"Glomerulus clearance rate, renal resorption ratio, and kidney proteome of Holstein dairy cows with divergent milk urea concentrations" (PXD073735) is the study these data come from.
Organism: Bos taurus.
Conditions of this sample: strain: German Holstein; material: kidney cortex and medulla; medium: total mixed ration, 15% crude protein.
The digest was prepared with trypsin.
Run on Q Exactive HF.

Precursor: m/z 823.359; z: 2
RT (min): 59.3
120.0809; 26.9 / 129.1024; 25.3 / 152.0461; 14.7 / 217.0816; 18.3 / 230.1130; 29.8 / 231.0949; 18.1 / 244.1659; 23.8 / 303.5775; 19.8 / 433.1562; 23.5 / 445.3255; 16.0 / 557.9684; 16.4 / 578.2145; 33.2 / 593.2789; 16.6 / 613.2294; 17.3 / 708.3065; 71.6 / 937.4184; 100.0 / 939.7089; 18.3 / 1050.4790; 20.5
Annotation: 217.0816 b2 | 230.1130 y2 | 433.1562 b4 | 578.2145 b5-H2O | 937.4184 y8
Assignment: TDDTYIPLNHMDPN (0.90)
Chemical formula: C70H104N18O26S | Explained intensity: 40% | Backbone bonds with an ion: 4 of 13 | Organism: Bos taurus | Precursor neutral mass: 1644.703 Da